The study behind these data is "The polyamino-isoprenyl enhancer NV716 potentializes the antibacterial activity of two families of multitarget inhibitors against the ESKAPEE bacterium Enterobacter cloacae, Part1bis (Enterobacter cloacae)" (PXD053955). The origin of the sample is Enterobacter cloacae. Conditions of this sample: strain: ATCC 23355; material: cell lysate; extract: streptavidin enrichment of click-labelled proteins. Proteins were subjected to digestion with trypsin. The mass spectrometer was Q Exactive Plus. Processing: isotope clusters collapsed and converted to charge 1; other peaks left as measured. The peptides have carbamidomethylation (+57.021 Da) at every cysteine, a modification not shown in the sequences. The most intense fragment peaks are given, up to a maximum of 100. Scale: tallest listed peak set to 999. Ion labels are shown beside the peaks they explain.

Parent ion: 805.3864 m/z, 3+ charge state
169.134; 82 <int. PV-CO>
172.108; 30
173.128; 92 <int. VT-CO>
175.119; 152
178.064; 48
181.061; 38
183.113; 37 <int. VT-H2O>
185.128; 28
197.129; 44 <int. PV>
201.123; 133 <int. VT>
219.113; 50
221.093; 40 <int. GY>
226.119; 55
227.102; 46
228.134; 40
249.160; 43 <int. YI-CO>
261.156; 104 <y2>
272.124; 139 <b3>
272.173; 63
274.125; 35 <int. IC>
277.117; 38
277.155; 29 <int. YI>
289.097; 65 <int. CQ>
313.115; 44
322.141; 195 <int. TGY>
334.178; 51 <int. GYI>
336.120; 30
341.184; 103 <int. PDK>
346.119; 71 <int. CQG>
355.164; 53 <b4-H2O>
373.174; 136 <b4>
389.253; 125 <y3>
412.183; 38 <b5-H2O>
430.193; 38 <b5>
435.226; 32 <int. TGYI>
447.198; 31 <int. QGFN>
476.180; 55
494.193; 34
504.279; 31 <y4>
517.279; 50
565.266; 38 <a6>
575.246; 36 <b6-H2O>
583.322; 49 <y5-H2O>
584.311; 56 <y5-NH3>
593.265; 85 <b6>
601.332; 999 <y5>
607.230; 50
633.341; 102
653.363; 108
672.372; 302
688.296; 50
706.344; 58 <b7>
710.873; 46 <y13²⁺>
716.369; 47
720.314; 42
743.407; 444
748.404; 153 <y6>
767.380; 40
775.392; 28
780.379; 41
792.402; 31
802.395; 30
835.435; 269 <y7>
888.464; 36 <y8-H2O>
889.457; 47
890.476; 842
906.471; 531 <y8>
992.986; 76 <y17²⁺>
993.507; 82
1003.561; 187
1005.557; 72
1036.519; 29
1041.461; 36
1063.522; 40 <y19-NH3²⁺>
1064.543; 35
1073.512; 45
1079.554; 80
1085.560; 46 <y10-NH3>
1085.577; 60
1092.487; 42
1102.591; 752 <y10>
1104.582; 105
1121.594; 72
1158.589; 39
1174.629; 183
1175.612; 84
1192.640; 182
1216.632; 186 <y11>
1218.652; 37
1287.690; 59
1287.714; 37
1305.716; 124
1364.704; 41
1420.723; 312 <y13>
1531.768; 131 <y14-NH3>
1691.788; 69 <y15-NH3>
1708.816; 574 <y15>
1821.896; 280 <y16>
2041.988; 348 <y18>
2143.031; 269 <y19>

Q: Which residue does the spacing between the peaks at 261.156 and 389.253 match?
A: Spacing 128.097 -> lysine (K), residue mass 128.095.

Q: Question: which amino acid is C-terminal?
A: Residue: lysine (K).

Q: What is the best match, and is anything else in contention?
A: {"GDVTGYICQGFNPVASFPDKNK": "99%"}

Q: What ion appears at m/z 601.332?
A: m/z 601.332 = y5; the last 5 residues (PDKNK), charge 1+.

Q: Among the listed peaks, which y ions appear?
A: y2, y3, y4, y5, y6, y7, y8, y10, y11, y13, y15, y16, y17, y18 and y19.

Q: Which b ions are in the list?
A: b3, b4, b5, b6 and b7.